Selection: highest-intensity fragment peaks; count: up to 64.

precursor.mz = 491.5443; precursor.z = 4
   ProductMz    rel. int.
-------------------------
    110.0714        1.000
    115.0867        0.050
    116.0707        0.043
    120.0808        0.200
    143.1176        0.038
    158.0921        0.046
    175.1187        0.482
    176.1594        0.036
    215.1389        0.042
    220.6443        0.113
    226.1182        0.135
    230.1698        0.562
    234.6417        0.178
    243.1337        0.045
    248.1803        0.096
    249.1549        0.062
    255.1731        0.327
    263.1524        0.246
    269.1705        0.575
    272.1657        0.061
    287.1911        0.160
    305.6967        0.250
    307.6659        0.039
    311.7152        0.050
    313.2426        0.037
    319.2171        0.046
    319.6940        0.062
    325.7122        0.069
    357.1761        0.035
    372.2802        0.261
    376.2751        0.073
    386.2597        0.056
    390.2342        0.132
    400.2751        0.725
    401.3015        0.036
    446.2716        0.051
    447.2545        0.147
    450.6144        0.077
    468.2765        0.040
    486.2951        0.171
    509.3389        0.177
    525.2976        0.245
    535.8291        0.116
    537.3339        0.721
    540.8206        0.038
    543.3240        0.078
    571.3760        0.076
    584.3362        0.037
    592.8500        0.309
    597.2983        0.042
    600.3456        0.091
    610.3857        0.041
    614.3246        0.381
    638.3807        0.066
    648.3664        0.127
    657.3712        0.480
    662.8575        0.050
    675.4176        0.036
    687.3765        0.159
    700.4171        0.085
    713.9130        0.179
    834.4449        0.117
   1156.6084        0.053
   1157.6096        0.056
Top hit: [TMT6plex]-GIHIENVK[TMT6plex]PQVDR - 99%
Mods: a TMT 6/10/11-plex tag on the N-terminus and a TMT 6/10/11-plex tag on K8; Intensity explained: 70%; Bonds covered: 9 of 12; From protein: Adenosylhomocysteinase (PFE1050w, P50250); Organism: Plasmodium falciparum
Ions assigned: 175.1187: y(1); 614.3246: y(5); 307.6659: y(5) 2+; 486.2951: y(6) 2+; 535.8291: y(7) 2+; 592.8500: y(8) 2+; 657.3712: y(9) 2+; 713.9130: y(10) 2+; 287.1911: b(1); 400.2751: b(2); 537.3339: b(3); 269.1705: b(3) 2+; 325.7122: b(4) 2+; 390.2342: b(5) 2+; 447.2545: b(6) 2+; 675.4176: b(8) 2+; 450.6144: b(8) 3+; 158.0921: y(1)-NH3; 597.2983: y(5)-NH3; 584.3362: y(8)-NH3 2+; 648.3664: y(9)-H2O 2+; 372.2802: a(2); 509.3389: a(3); 215.1389: int(IE-CO); 226.1182: int(PQ); 243.1337: int(IE); 357.1761: int(IEN); 571.3760: int(NVK[TMT6plex]); 700.4171: int(ENVK[TMT6plex]); 110.0714: imm H; 230.1698: cleaved tag

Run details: Sample species: Plasmodium falciparum. Experimental condition: material: schizont-infected erythrocytes; genotype: PfAIP-2xFKBP-GFP with mCherry-FRB-BirA* ligase; extract: streptavidin enrichment of biotinylated proteins; method: TMT labelling, nanoLC-MS/MS Q Exactive Plus, positive DDA; mixed samples: rapalog-treated and untreated. Peptides were generated by digestion with trypsin.